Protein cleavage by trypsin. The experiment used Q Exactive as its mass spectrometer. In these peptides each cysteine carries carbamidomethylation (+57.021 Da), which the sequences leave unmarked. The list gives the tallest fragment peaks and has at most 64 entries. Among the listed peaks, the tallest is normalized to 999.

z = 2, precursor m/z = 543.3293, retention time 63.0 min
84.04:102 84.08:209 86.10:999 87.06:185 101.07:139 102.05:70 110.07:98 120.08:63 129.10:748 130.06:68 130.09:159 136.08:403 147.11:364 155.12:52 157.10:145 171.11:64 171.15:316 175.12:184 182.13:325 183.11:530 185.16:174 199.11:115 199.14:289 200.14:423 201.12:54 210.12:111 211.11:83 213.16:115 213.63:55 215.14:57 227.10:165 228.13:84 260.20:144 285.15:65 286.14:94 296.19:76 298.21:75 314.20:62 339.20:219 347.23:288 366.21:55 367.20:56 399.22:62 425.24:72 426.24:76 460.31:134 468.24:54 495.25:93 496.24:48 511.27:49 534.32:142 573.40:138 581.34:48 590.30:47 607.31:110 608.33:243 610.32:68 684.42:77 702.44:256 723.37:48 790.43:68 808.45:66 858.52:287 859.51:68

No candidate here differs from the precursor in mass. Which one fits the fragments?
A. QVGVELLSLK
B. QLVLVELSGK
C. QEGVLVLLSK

Chosen: A (QVGVELLSLK).

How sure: high, 99%
What each peak is: 86.10 [imm. L/I], 129.10 [y1-H2O], 183.11 [internal LS-H2O], 200.14 [a2], 147.11 [y1], 347.23 [y3], 858.52 [y8], 702.44 [y6], 84.08 [imm. K-NH3], 130.09 [y1-NH3], 157.10 [internal VG], 260.20 [y2], 534.32 [parent-H2O 2+], 101.07 [a1], 573.40 [y5], 460.31 [y4], 210.12 [b2-H2O], 84.04 [imm. E-H2O], 286.14 [internal GVE], 495.25 [b5-H2O], 228.13 [b2], 211.11 [b2-NH3], 296.19 [internal LLS-H2O], 102.05 [imm. E], 808.45 [b8-H2O], 285.15 [b3], 399.22 [internal GVEL], 314.20 [internal LLS], 367.20 [b4-NH3], 366.21 [b4-H2O], 201.12 [internal LS], 496.24 [b5-NH3]